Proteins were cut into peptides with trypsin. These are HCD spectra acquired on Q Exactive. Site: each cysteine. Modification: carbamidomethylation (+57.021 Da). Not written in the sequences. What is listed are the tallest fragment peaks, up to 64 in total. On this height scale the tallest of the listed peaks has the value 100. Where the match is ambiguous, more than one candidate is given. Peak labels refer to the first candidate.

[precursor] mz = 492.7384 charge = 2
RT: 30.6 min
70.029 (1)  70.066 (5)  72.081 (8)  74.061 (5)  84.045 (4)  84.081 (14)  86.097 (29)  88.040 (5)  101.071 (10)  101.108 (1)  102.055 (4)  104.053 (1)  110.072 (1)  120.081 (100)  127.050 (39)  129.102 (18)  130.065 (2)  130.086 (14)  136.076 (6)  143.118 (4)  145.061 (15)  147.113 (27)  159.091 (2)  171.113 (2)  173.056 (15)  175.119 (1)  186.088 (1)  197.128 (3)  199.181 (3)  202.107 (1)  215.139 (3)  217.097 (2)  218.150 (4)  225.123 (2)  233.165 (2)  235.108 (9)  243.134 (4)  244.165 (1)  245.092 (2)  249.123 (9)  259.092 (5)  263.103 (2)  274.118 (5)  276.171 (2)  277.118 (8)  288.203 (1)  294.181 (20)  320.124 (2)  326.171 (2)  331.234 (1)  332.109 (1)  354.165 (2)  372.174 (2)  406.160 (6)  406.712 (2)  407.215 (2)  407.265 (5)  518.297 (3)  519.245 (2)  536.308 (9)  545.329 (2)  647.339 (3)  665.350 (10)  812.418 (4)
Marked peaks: [(147.113, "y1"), (294.181, "y2"), (407.265, "y3"), (536.308, "y4"), (665.350, "y5"), (812.418, "y6"), (406.712, "y6²⁺"), (173.056, "b2"), (320.124, "b3"), (129.102, "y1-H2O"), (130.086, "y1-NH3"), (276.171, "y2-H2O"), (518.297, "y4-H2O"), (647.339, "y5-H2O"), (145.061, "a2"), (215.139, "EL-CO internal"), (225.123, "EL-H2O internal"), (235.108, "DF-CO internal"), (243.134, "EL internal"), (249.123, "FE-CO internal"), (259.092, "EE internal"), (263.103, "DF internal"), (277.118, "FE internal"), (354.165, "EEL-H2O internal"), (372.174, "EEL internal"), (406.160, "FEE internal"), (519.245, "FEEL internal"), (84.045, "Imm-E-H2O"), (84.081, "Imm-K-NH3"), (86.097, "Imm-L/I"), (88.040, "Imm-D"), (101.108, "Imm-K"), (102.055, "Imm-E"), (120.081, "Imm-F")]
Rank 1: GDFEELFK
Certainty: high, 99%
Competing matches: none
Modifications: none | Theoretical neutral mass: 983.4600 Da | Error: +2.3 ppm | Bond coverage: 6 of 7 | Order taken from the database: G1-D2